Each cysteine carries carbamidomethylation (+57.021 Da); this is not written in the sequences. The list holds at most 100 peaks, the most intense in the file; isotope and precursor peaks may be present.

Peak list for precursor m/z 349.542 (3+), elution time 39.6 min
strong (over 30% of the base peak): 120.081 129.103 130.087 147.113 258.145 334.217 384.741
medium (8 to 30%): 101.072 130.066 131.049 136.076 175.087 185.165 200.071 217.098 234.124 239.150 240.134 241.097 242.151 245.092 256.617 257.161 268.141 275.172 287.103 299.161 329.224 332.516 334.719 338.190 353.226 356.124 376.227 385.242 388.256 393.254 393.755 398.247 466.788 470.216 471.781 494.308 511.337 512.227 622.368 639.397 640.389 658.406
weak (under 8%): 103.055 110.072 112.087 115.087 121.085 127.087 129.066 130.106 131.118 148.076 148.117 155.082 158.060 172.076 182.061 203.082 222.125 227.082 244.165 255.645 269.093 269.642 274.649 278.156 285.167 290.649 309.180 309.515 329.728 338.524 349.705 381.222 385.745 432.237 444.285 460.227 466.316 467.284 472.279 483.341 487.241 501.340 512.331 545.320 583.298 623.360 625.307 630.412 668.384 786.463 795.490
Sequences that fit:
1) NFQRILQK, high
PTMs: none
Backbone bonds with an ion: 7 of 7
Source protein: Dihydrolipoyl dehydrogenase, mitochondrial (DLD, P09622)
Order not fixed by the main ion series: none
Annotated peaks: 101.072 Q immonium; 112.087 R-NH3 immonium; 120.081 F immonium; 121.085 F immonium isotope; 129.103 y1-H2O; 130.087 y1-NH3; 130.106 y1-H2O isotope; 147.113 y1; 148.117 y1 isotope; 234.124 a2; 245.092 b2-NH3; 257.161 y2-H2O; 258.145 y2-NH3; 275.172 y2; 329.224 y5++; 329.728 y5++ isotope; 384.741 y6-NH3++; 385.242 y6-NH3++ isotope; 385.745 y6-NH3++ 2nd isotope; 388.256 y3; 393.254 y6++; 393.755 y6++ isotope; 432.237 int FQR; 466.788 y7++; 501.340 y4; 511.337 int QRIL; 545.320 int FQRI

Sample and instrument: The sample under study is from Homo sapiens. Peptides were generated by digestion with trypsin. Fragmentation method: HCD.